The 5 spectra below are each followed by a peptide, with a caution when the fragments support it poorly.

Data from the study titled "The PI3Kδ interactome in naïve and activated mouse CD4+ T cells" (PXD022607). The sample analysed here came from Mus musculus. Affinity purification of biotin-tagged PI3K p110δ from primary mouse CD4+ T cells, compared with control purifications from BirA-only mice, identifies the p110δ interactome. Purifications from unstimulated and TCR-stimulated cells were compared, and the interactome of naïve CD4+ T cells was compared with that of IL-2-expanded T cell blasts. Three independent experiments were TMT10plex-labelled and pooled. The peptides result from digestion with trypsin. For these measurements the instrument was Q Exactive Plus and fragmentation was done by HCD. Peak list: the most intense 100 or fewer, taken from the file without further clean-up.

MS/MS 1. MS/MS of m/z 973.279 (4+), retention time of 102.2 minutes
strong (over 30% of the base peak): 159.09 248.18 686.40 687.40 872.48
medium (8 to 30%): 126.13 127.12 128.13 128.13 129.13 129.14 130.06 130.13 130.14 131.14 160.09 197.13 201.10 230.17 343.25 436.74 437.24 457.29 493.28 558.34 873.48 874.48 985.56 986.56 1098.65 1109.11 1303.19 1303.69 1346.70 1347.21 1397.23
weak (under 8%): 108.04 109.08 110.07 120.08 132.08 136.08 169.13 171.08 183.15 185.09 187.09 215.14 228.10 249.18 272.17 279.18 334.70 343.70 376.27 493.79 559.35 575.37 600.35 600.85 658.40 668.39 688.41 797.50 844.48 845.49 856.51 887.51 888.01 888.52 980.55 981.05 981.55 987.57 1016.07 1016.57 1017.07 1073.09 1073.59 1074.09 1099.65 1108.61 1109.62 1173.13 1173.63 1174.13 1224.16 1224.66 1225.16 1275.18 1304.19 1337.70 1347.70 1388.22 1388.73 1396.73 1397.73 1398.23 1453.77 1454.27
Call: [TMT6plex]-INTQWLLTSGTTEANAWK[TMT6plex]S[Dehydrated]TLVGHDTFTK[TMT6plex]
Estimated confidence: 25%
Alternative assignments: [TMT6plex]-INTQWLLTSGTTEANAWK[TMT6plex]STLVGHDTFT[Dehydrated]K[TMT6plex] - 20%; [TMT6plex]-INTQWLLTSGTTEANAWK[TMT6plex]STLVGHDT[Dehydrated]FTK[TMT6plex] - 15%; [TMT6plex]-INTQWLLTSGTTEANAWK[TMT6plex]ST[Dehydrated]LVGHDTFTK[TMT6plex] - 15%
The peaks do not settle the modification site.
Explained peaks under the best match: 159.09 imm W, 686.40 b4, 872.48 b5, 687.40 b4 isotope, 985.56 b6, 873.48 b5 isotope, 230.17 whole tag, 128.13 tag reporter, 127.12 tag reporter, 128.13 tag reporter, 126.13 tag reporter, 986.56 b6 isotope, 131.14 tag reporter, 130.14 tag reporter, 129.13 tag reporter, 129.14 tag reporter, 130.13 tag reporter, 160.09 imm W isotope, 197.13 internal LT-H2O, 558.34 b3, 1109.11 y16++ isotope, 1397.23 y22++ isotope, 343.25 b1, 457.29 b2, 1098.65 b7, 874.48 b5 2nd isotope, 844.48 a5, 110.07 imm H, 981.05 y13++ isotope, 1073.59 y15++ isotope, 658.40 a4, 120.08 imm F, 980.55 y13++, 1397.73 y22++ 2nd isotope, 981.55 y13++ 2nd isotope, 376.27 y1, 1109.62 y16++ 2nd isotope, 688.41 b4 2nd isotope, 215.14 internal LT, 1173.63 y17++ isotope, 987.57 b6 2nd isotope, 1074.09 y15++ 2nd isotope, 171.08 internal S[Dehydrated]T, 1099.65 b7 isotope, 1398.23 y22++ 3rd isotope, 1174.13 y17++ 2nd isotope, 1016.57 y14++ isotope, 888.01 y12++ isotope, 1108.61 y16++, 668.39 b4-H2O, 1388.73 y22-NH3++ isotope, 1073.09 y15++, 1337.70 y21-NH3++, 1017.07 y14++ 2nd isotope, 1016.07 y14++, 1396.73 y22++, 887.51 y12++, 888.52 y12++ 2nd isotope, 1388.22 y22-NH3++, 845.49 a5 isotope, 1173.13 y17++, 559.35 b3 isotope

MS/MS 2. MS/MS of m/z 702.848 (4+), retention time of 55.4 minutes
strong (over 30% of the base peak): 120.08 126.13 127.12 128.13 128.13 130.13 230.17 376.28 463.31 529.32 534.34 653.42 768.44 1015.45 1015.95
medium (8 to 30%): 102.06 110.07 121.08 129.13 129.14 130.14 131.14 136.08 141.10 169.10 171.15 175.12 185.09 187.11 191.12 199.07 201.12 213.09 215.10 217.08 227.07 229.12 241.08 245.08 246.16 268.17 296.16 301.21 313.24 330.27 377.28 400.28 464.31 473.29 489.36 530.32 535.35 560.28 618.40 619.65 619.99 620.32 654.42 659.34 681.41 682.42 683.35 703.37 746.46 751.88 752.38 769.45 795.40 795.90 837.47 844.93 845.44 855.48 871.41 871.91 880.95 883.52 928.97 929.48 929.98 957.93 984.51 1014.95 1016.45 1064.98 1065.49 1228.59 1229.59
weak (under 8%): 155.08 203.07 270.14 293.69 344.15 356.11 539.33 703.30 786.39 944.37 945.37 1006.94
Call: [TMT6plex]-AVEPSQEN[Deamidated]GAREENGDDVFASK[TMT6plex]
Estimated confidence: 85%
Alternative assignments: [TMT6plex]-AVEPSQENGAREEN[Deamidated]GDDVFASK[TMT6plex] - 10%
The peaks do not settle the modification site.
Explained peaks under the best match: 120.08 imm F, 230.17 whole tag, 463.31 y2, 376.28 y1, 534.34 y3, 128.13 tag reporter, 529.32 b3, 127.12 tag reporter, 126.13 tag reporter, 128.13 tag reporter, 130.13 tag reporter, 129.13 tag reporter, 131.14 tag reporter, 681.41 y4, 1014.95 b17++, 130.14 tag reporter, 129.14 tag reporter, 102.06 imm E, 464.31 y2 isotope, 535.35 y3 isotope, 400.28 b2, 530.32 b3 isotope, 301.21 b1, 682.42 y4 isotope, 871.91 b14++ isotope, 121.08 imm F isotope, 377.28 y1 isotope, 871.41 b14++

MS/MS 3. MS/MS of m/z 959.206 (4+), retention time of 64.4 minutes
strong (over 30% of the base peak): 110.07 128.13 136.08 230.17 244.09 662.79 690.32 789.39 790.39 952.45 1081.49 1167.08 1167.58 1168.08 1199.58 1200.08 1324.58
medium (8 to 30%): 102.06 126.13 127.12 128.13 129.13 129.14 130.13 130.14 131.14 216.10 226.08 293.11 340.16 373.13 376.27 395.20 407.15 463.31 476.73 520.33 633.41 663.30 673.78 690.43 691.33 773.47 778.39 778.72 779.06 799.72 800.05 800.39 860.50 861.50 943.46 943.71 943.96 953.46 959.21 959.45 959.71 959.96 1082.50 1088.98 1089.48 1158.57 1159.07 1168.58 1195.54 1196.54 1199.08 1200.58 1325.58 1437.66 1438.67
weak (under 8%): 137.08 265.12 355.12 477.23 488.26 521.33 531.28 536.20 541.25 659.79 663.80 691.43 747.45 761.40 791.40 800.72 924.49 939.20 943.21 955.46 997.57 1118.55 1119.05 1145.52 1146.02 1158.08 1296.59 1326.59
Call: not identified

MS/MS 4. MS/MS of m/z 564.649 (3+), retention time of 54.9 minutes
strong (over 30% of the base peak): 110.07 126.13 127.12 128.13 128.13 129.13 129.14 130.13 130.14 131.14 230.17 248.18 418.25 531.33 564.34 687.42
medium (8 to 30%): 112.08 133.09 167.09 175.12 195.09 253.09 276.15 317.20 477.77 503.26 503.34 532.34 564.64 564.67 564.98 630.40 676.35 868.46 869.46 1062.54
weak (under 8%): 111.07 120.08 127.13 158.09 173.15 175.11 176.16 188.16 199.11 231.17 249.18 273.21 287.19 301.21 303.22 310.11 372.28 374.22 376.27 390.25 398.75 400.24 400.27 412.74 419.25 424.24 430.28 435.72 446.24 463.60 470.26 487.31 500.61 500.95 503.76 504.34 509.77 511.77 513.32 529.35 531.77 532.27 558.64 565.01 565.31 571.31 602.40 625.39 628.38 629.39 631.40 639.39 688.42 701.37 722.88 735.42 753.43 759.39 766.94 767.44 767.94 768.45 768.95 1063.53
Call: [TMT6plex]-STLVGHDTFT[Formyl]K[TMT6plex]
Estimated confidence: 75%
Alternative assignments: [TMT6plex]-STLVGHDT[Formyl]FTK[TMT6plex] - 15%
The peaks do not settle the modification site.
Explained peaks under the best match: 110.07 imm H, 531.33 b3, 127.12 tag reporter, 418.25 b2, 128.13 tag reporter, 126.13 tag reporter, 230.17 whole tag, 128.13 tag reporter, 130.13 tag reporter, 687.42 b5, 129.13 tag reporter, 130.14 tag reporter, 131.14 tag reporter, 129.14 tag reporter, 630.40 b4, 868.46 y5, 503.26 y6++, 503.34 a3, 167.09 internal GH-CO, 532.34 b3 isotope, 1062.54 y7, 195.09 internal GH, 317.20 b1, 869.46 y5 isotope, 253.09 internal HD, 688.42 b5 isotope, 753.43 y4, 120.08 imm F, 631.40 b4 isotope, 470.26 b7++, 511.77 b8-H2O++, 487.31 y2-H2O, 390.25 a2, 400.24 b2-H2O, 503.76 y6++ isotope, 376.27 y1, 127.13 tag reporter, 513.32 b3-H2O, 602.40 a4, 419.25 b2 isotope, 310.11 internal GHD, 531.77 y7++, 231.17 whole tag isotope, 111.07 imm H isotope, 1063.53 y7 isotope, 558.64 parent-H2O+++, 504.34 a3 isotope, 735.42 y4-H2O, 412.74 b6++, 532.27 y7++ isotope

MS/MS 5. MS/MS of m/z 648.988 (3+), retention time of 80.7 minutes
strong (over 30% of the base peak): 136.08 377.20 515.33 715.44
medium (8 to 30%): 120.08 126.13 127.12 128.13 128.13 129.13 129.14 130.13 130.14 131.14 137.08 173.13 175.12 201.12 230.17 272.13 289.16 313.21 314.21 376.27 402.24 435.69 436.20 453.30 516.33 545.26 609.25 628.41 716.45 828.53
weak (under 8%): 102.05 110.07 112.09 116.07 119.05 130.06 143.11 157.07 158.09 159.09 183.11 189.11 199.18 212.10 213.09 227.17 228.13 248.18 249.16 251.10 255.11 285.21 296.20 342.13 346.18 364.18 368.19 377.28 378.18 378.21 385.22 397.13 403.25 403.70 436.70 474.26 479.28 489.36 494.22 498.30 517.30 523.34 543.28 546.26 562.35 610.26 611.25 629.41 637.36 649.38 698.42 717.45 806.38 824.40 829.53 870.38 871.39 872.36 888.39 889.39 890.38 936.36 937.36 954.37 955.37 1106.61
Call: [TMT6plex]-MPC[Trioxidation]TEDYLSLILNR
Estimated confidence: 85%
Explained peaks: 136.08 imm Y, 715.44 y6, 515.33 y4, 175.12 y1, 402.24 y3, 230.17 whole tag, 609.25 b3, 716.45 y6 isotope, 628.41 y5, 129.14 tag reporter, 131.14 tag reporter, 201.12 internal LS, 272.13 y2-NH3, 128.13 tag reporter, 130.14 tag reporter, 128.13 tag reporter, 129.13 tag reporter, 173.13 internal LS-CO, 289.16 y2, 130.13 tag reporter, 828.53 y7, 126.13 tag reporter, 127.12 tag reporter, 516.33 y4 isotope, 137.08 imm Y isotope, 314.21 internal LSL, 199.18 internal LI-CO, 629.41 y5 isotope, 954.37 b6, 610.26 b3 isotope, 829.53 y7 isotope, 385.22 y3-NH3, 364.18 internal YLS, 158.09 y1-NH3, 227.17 internal LI, 403.25 y3 isotope, 296.20 internal LSL-H2O, 717.45 y6 2nd isotope, 183.11 internal LS-H2O, 955.37 b6 isotope, 228.13 internal LN, 936.36 b6-H2O, 112.09 imm R-NH3, 102.05 imm E, 1106.61 y9, 498.30 y4-NH3, 698.42 y6-NH3